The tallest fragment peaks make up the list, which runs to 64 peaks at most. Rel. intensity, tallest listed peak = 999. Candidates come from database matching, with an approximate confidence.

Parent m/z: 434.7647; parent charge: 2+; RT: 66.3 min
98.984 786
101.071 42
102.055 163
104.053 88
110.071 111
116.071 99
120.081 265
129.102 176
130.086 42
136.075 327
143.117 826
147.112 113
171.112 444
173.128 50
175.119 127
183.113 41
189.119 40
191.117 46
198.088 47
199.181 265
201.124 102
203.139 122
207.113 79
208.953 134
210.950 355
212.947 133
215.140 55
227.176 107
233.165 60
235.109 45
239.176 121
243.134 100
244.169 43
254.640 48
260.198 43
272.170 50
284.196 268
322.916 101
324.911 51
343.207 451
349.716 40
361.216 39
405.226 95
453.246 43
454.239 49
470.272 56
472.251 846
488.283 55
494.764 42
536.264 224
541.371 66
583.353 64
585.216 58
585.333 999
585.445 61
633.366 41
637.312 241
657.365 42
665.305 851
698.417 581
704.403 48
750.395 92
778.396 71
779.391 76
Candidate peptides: {"GLLLEARP": 0.99}
Modified residues: none; Theoretical neutral mass: 867.5178 Da; Precursor error: -3.4 ppm; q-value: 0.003; Precursor neutral mass: 867.515 Da; Order not shown by the fragments: G1-L2
Annotation:
immonium E 102.055
y1 116.071
a2 143.117
b2 171.112
LL-CO internal 199.181
LE-CO internal 215.140
LL internal 227.176
LE internal 243.134
y2 272.170
b3 284.196
y3 343.207
y6^2+ 349.716
y4-H2O 454.239
LEAR internal 470.272
y4 472.251
y5 585.333
y6 698.417

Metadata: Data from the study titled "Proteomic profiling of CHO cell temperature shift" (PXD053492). Derived from Cricetulus griseus. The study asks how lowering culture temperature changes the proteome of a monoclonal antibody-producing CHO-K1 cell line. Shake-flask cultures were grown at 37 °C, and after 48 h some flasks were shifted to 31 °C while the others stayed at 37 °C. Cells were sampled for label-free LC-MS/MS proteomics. Sample conditions: strain: CHO-K1 (monoclonal antibody producing); material: cells; medium: SFM-II; treatment: temperature shift to 31 °C. The peptides result from digestion with trypsin. Fragmentation: HCD; instrument: Orbitrap Eclipse.